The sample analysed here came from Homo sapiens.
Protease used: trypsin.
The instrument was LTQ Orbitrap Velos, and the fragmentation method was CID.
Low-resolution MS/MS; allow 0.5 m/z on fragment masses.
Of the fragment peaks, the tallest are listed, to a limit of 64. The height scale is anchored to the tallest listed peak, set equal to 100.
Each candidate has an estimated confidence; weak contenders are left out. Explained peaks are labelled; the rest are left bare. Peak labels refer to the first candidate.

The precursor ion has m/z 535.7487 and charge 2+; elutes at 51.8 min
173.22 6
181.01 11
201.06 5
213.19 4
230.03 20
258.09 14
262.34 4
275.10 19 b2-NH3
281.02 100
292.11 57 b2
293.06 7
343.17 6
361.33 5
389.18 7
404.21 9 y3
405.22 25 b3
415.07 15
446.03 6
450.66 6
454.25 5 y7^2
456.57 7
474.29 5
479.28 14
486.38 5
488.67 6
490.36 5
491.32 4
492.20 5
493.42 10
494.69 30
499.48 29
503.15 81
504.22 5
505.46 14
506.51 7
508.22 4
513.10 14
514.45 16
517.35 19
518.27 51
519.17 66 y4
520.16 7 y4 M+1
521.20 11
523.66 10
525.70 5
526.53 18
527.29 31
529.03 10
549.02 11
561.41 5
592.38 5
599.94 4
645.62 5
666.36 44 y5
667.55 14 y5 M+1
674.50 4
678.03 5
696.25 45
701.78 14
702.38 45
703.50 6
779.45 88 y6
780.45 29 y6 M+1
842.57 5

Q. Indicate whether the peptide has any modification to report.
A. No, none to report.

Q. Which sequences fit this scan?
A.
- YQLFDNDR | 0.99

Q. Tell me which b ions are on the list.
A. b2 and b3.

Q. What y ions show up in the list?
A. y3, y4, y5, y6 and y7.